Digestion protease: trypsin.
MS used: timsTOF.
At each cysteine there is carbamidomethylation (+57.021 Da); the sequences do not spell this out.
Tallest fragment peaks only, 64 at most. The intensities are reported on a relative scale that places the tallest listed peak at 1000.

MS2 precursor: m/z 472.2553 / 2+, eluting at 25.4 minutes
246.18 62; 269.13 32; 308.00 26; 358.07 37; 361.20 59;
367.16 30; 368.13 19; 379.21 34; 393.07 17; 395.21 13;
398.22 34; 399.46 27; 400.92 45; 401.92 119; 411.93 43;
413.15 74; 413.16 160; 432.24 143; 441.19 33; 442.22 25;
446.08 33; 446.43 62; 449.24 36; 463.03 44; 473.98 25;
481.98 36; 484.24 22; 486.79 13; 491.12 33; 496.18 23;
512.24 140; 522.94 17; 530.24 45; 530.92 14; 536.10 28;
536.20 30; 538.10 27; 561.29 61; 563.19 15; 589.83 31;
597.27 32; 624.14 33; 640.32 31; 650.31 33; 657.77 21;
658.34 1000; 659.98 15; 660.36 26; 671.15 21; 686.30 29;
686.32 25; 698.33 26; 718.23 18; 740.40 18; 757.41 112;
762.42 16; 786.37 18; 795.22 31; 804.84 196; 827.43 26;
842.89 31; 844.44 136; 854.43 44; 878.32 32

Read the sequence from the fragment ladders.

Taking the precursor at m/z 472.2553 with its charge of 2+, we get a neutral mass of 942.496 Da.

y ions in order from the C-terminus, measured from water plus a proton (19.018):
y2 246.18: +227.16 = a gap consistent with K + V
y3 361.20: +115.02 = D
y4 432.24: +71.04 = A
y5 561.29: +129.05 = E
y6 658.34: +97.05 = P
y7 757.41: +99.07 = V
y8 844.44: +87.03 = S
The whole peptide (MH+) lies 99.06 above the last y ion, matching V

What the steps support is VSVPEAD[227.16 Da]; they leave the rest open.

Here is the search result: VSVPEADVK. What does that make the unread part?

227.16 = VK (calculated 227.163)
Total: 942.502 Da calculated, 942.496 Da from the precursor.

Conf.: 99%
What each peak is: 246.18 -> y2, 361.20 -> y3, 379.21 -> y7++, 413.16 -> PEAD internal, 432.24 -> y4, 512.24 -> PEADV internal, 561.29 -> y5, 640.32 -> y6-H2O, 658.34 -> y6, 698.33 -> b7, 757.41 -> y7, 827.43 -> y8-NH3, 844.44 -> y8